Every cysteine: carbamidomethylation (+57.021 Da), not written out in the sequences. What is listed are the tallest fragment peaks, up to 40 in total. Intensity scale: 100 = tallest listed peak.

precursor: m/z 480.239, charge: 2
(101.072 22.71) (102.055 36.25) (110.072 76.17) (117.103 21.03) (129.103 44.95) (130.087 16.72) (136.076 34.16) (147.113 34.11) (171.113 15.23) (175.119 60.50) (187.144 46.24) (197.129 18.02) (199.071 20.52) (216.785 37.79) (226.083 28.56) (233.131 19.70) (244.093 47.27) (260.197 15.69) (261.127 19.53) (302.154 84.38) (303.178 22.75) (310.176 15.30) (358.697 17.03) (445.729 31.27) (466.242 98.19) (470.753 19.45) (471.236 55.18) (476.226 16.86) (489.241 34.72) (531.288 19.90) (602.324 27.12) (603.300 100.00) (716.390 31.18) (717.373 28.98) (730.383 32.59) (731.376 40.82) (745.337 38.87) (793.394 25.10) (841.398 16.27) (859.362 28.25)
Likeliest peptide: ENIHYQR (confident, 99%)
PTMs: none | Formula: C41H62N14O13 | Calculated monoisotopic mass: 958.4621 Da | Intensity explained: 52% | Bond coverage: 5 of 6 | Source protein: Contactin-1 (CNTN1, Q12860) | Residues: 552-558 | Protein's organism: Homo sapiens | Measured neutral mass: 958.463 Da | Order taken from the database: E1-N2
Interpreted peaks:
- 101.072: Q immonium
- 102.055: a1
- 110.072: H immonium
- 136.076: Y immonium
- 175.119: y1
- 226.083: b2-H2O
- 244.093: b2
- 302.154: y4++
- 303.178: y2
- 358.697: y5++
- 466.242: y3
- 471.236: precursor-H2O++
- 476.226: b4-H2O
- 603.300: y4
- 716.390: y5

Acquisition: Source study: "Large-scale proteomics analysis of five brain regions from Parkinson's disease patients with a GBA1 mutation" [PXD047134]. Sample organism: Homo sapiens. Experimental condition: material: brain tissue; clinical group: idiopathic Parkinson's disease. Digestion of the proteins employed trypsin. The spectra come from Q Exactive HF, and fragmentation was by HCD.